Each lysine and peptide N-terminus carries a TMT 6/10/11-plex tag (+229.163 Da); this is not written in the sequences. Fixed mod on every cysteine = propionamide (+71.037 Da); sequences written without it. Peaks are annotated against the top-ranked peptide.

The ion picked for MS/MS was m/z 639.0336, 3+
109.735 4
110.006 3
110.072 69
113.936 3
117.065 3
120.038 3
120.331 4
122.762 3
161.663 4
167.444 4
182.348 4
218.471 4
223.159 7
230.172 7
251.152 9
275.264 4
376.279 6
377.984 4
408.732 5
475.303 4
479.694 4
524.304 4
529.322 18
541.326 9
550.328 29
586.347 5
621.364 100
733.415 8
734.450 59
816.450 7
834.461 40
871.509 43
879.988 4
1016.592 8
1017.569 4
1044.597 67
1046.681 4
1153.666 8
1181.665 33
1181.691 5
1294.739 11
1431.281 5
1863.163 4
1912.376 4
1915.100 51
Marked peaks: y1 = 376.279, y2 = 550.328, y3 = 621.364, y4 = 734.450, y5 = 871.509, y7(2+) = 541.326, b3 = 529.322, b4 = 586.347, b5 = 733.415, b6 = 834.461, b8 = 1044.597, b9 = 1181.665, b10 = 1294.739, b6-H2O = 816.450, a9 = 1153.666, precursor = 1915.100, internal LH-CO = 223.159, internal LH = 251.152, imm H = 110.072, intact tag = 230.172
Likeliest peptide: ALN(deam)GFTPLHIACK (highly likely, 95%)
Elemental formula: C82[13C]8H145N19[15N]2O22S | Cleavages seen: 9 of 12 | Observed mass: 1914.079 Da | Residues the ladder does not order: A1-N3, P7-L8

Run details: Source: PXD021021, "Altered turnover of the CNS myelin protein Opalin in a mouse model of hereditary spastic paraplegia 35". This one is from Mus musculus. Conditions of this sample: material: brain myelin; mixed conditions: wild type and FA2H knockout at 6, 13 and 17 months. The digest was prepared with trypsin. MS instrument: LTQ Orbitrap Velos. Fragments with a clear isotope pattern were recalculated as singly charged ions.